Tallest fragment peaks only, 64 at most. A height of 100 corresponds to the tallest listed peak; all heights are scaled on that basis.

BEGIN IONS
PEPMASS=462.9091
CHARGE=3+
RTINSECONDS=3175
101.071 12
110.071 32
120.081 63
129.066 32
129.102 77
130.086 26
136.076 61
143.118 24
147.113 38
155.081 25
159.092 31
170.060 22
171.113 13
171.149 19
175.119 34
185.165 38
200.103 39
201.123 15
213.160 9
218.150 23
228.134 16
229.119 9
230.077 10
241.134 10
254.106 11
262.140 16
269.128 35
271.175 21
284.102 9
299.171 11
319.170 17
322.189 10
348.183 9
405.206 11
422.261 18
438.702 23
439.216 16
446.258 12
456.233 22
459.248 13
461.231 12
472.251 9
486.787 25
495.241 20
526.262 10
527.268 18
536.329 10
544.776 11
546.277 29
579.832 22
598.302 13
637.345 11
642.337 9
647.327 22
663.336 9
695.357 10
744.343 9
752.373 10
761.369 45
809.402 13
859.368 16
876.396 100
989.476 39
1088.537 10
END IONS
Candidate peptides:
1. AGAVVIDNTSHFR [99%]
Modifications: none
Elemental formula: C60H95N19O19
Theoretical neutral mass: 1385.7052 Da
Error: +0.2 ppm
Matched intensity: 51%
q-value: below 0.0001
Taxon: Helicobacter cinaedi
Neutral mass: 1385.705 Da
Order not shown by the fragments: A1-G2
Peak annotations: 101.07 [a2], 110.07 [Imm-H], 120.08 [Imm-F], 129.07 [b2], 143.12 [AV-CO internal], 171.11 [AV internal], 175.12 [y1], 185.17 [VI-CO internal], 200.10 [b3], 201.12 [ID-CO internal], 213.16 [VI internal], 228.13 [GAV internal], 229.12 [ID internal], 230.08 [DN internal], 271.18 [a4], 299.17 [b4], 322.19 [y2], 438.70 [y7++], 459.25 [y3], 495.24 [y8++], 544.78 [y9++], 546.28 [y4], 647.33 [y5], 744.34 [y6-NH3], 761.37 [y6], 859.37 [y7-NH3], 876.40 [y7], 989.48 [y8], 1088.54 [y9]

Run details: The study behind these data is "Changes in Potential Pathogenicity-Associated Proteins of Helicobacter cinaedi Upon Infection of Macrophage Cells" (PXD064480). Species sampled: Helicobacter cinaedi CCUG 18818 = ATCC BAA-847. Sample details: strain: ATCC BAA-847. Proteins were digested with trypsin. Mass spectrometer: Q Exactive HF.